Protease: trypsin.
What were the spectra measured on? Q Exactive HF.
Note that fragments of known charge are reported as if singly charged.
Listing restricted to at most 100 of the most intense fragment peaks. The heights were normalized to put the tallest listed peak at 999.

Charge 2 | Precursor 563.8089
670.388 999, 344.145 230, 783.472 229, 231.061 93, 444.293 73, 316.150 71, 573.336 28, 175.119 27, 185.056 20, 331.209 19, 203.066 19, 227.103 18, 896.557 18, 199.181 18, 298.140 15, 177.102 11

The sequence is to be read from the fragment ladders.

The precursor sits at m/z 563.8089 with charge 2+, so the neutral mass is 1125.603 Da.

y ladder (C-terminus first), start = water + proton (19.018):
y1 175.119: +156.101 = R
y? 331.209: +156.090 = perhaps R, or G + V (order unknown)
y? 444.293: +113.084 = L/I
y? 573.336: +129.043 = E
y? 670.388: +97.052 = P
y? 783.472: +113.084 = L/I
y? 896.557: +113.085 = L/I
MH+ minus the last y ion: 230.05 = possibly D + D

The b series is read from the N-terminus and starts from a proton (1.007):
b2 231.061: +230.054 = possibly D + D
b3 344.145: +113.084 = L/I

Putting the steps together: <gap 230.054>LLPEL<gap 156.090>R. This is not a full sequence. Read L as L or I.

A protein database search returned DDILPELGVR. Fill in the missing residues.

- DD: calculated 230.054, observed 230.054
- GV: calculated 156.090, observed 156.090
The peptide's calculated mass is 1125.603 Da.

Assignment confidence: almost certain
Fragment annotation:
y1 +R	175.119
y3 +GV	331.209
y4 +L	444.293
y5 +E	573.336
y6 +P	670.388
y7 +L	783.472
y8 +I	896.557
b2 +DD	231.061
b3 +I	344.145
a2	203.066
a3	316.150
int. PE	227.103